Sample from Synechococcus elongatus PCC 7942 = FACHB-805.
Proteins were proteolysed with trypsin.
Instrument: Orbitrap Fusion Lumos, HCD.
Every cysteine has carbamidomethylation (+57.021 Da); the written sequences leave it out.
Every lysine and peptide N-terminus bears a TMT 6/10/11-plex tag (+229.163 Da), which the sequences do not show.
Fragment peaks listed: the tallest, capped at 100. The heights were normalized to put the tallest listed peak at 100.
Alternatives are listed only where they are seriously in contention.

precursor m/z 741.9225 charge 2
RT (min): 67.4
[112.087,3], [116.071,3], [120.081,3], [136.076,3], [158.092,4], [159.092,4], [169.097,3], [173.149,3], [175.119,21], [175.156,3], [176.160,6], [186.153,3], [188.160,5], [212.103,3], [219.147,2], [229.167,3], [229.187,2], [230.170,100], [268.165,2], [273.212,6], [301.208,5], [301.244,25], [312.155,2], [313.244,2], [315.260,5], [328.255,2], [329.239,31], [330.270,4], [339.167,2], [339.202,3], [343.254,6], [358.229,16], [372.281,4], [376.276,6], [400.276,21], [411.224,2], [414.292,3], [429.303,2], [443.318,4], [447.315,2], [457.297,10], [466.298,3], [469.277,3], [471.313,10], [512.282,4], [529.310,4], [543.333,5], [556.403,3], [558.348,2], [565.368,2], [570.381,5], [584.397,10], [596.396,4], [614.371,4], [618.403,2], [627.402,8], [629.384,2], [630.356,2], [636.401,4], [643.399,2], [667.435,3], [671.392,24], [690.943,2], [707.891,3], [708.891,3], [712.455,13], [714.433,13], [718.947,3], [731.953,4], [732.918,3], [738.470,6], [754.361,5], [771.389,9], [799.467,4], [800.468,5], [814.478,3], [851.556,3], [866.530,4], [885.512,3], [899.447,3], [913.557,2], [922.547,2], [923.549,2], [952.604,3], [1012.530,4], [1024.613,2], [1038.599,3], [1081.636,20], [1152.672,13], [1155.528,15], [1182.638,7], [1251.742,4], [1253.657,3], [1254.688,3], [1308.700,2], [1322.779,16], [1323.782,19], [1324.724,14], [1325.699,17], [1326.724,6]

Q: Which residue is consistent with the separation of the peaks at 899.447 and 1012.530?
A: That is a gap of 113.083, so it matches leucine or isoleucine (L/I) (residue mass 113.084).

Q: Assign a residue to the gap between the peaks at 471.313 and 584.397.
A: The gap is 113.084, which matches leucine or isoleucine (L/I), residue mass 113.084.

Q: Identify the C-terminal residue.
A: R, that is, arginine.

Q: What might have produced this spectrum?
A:
#1 AGLIQPGWQQR 99%

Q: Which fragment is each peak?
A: [(112.087, "R-NH3 immonium"), (158.092, "y1-NH3"), (159.092, "W immonium"), (175.119, "y1"), (230.170, "cleaved tag"), (273.212, "a1"), (301.208, "b1"), (358.229, "b2"), (443.318, "a3"), (471.313, "b3"), (556.403, "a4"), (584.397, "b4"), (712.455, "b5"), (732.918, "parent-H2O++"), (754.361, "y6-NH3"), (771.389, "y6"), (866.530, "b7"), (899.447, "y7"), (1012.530, "y8"), (1182.638, "y10")]

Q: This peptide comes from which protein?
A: Sulfate-binding protein (sbpA, P27366), residues 114 to 124; it is shared, with other genes numbering 1.